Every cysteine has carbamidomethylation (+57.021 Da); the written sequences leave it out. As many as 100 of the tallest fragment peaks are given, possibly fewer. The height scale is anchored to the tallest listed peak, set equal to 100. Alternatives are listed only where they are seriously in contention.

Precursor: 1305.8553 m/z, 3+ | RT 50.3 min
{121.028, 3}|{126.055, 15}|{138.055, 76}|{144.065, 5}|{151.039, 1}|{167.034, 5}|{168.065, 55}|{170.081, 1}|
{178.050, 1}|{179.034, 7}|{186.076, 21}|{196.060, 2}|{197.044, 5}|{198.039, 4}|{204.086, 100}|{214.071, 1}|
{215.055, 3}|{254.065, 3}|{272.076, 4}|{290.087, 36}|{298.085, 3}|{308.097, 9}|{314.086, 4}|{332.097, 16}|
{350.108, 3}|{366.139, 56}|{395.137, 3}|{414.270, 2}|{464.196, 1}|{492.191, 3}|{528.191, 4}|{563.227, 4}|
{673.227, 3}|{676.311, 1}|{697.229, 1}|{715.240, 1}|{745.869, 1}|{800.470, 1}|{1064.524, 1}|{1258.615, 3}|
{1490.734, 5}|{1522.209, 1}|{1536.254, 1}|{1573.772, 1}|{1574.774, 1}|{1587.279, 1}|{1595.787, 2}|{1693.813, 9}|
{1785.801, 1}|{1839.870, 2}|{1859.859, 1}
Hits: no peptide assigned
Precursor neutral mass: 3914.544 Da

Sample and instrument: The sample derives from Mus musculus. Conditions of this sample: material: blood plasma. Cleaved with trypsin. MS/MS fragmentation: HCD.